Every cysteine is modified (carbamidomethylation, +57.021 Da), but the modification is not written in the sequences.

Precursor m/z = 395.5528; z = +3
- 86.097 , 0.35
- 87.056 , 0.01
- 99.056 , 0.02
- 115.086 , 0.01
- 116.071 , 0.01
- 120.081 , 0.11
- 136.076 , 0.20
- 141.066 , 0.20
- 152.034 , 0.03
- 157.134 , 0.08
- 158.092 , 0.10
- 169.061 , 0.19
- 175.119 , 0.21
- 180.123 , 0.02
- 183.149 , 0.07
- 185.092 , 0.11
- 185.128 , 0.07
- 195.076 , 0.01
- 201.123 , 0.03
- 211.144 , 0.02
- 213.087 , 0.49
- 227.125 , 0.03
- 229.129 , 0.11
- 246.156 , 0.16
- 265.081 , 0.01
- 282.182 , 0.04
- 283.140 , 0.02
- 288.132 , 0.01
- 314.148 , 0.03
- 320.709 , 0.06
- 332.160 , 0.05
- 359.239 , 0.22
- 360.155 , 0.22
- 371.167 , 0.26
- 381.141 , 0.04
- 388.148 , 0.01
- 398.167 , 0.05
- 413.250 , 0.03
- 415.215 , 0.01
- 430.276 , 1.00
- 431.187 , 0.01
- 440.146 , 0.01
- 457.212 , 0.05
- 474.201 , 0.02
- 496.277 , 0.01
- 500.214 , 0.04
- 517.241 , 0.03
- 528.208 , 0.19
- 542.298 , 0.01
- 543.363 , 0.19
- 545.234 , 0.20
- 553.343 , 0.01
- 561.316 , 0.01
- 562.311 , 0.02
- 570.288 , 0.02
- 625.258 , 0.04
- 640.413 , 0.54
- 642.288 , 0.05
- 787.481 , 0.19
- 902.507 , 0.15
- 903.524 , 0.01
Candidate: ANPDFPIAIAR (secure, 99%)
Calculated monoisotopic mass: 1183.6350 Da; Precursor error: +1.4 ppm; Explained intensity: 83%; Bond coverage: 8 of 10; Source protein: Importin N-terminal domain-containing protein (SMACR_04697, A0A8S8ZN91); Taxon: Sordaria macrospora
Peak labels: y4 at 430.276; y6 at 640.413; internal PD at 213.087; immonium L/I at 86.097; internal PDF at 360.155; y3 at 359.239; y1 at 175.119; b5 at 545.234; y5 at 543.363; b5-NH3 at 528.208; b2-NH3 at 169.061; y7 at 787.481; y2 at 246.156; y8 at 902.507; y2-NH3 at 229.129; immonium F at 120.081; internal PD-CO at 185.092; a2 at 158.092; internal IA-CO at 157.134; internal PI-CO at 183.149; internal IA at 185.128; y6++ at 320.709; b4 at 398.167; b6 at 642.288; b4-NH3 at 381.141; internal PIA at 282.182; b6-NH3 at 625.258; y4-NH3 at 413.250; a5 at 517.241; internal PI at 211.144; internal PDFPI at 570.288; b3 at 283.140; y3++ at 180.123; internal NPDF at 474.201; immonium N at 87.056

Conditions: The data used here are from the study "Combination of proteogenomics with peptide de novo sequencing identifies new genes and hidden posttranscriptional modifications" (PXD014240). Species of origin: Sordaria macrospora. Sample details: strain: R19027 (wild type); genotype: wild type; genome: PRJNA391581; material: mycelium; time: 7 days; medium: BMM liquid medium; method: trypsin digestion, pH 8. Digested with trypsin.